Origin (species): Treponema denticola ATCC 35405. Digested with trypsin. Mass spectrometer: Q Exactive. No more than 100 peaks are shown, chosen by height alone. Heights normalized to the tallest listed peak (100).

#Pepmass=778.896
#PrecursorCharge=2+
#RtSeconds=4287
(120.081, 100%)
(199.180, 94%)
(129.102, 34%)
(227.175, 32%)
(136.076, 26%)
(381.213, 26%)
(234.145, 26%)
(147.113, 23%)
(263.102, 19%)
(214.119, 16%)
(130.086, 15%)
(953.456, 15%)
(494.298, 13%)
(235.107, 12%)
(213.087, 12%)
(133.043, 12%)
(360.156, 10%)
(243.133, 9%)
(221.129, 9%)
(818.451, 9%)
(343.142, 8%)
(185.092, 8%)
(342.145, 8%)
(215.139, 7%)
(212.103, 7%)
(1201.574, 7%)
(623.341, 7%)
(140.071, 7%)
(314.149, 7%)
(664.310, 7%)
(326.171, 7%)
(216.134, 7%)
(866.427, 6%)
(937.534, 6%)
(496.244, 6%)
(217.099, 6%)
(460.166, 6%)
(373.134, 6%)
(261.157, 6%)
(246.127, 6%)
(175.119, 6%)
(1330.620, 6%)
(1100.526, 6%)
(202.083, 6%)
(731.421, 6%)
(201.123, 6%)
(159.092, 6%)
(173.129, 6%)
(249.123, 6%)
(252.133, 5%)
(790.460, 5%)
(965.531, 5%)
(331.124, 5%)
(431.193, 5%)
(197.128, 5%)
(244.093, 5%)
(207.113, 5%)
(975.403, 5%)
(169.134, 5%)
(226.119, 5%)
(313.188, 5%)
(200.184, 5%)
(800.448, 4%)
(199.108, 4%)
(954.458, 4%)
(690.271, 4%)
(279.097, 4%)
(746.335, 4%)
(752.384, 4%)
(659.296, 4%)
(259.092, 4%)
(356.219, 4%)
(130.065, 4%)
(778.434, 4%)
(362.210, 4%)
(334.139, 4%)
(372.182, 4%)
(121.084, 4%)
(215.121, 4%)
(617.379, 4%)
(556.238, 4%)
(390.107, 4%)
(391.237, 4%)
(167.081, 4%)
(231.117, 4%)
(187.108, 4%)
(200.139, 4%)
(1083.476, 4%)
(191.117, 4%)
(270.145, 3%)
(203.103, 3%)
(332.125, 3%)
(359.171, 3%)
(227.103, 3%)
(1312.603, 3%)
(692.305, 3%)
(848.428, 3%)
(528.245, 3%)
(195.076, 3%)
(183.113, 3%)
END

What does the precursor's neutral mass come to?
With 1.00728 as the proton mass, (m/z − 1.00728) × 2 = 1555.777 Da.

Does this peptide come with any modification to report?
No reportable modification.

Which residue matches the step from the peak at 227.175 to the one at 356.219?
Delta = 129.044; match: glutamate (E) (residue mass 129.043).

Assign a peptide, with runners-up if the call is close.
LIETFSNEELFSK
Match probability: 0.99

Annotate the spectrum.
120.081 [imm F], 121.084 [imm F 13C], 129.102 [y1-H2O], 130.086 [y1-NH3], 147.113 [y1], 199.180 [a2], 200.184 [a2 13C], 202.083 [int(SN)], 207.113 [int(FS-CO)], 215.139 [int(IE-CO)], 216.134 [y2-H2O], 217.099 [int(FS-H2O)], 221.129 [int(TF-CO)], 227.175 [b2], 234.145 [y2], 235.107 [int(FS)], 243.133 [int(IE)], 244.093 [int(NE)], 249.123 [int(TF)], 259.092 [int(EE)], 261.157 [int(LF)], 331.124 [int(SNE)], 356.219 [b3], 373.134 [int(NEE)], 381.213 [y3], 460.166 [int(SNEE)], 494.298 [y4], 623.341 [y5], 752.384 [y6], 866.427 [y7], 953.456 [y8], 954.458 [y8 13C], 1100.526 [y9], 1201.574 [y10], 1312.603 [y11-H2O], 1330.620 [y11]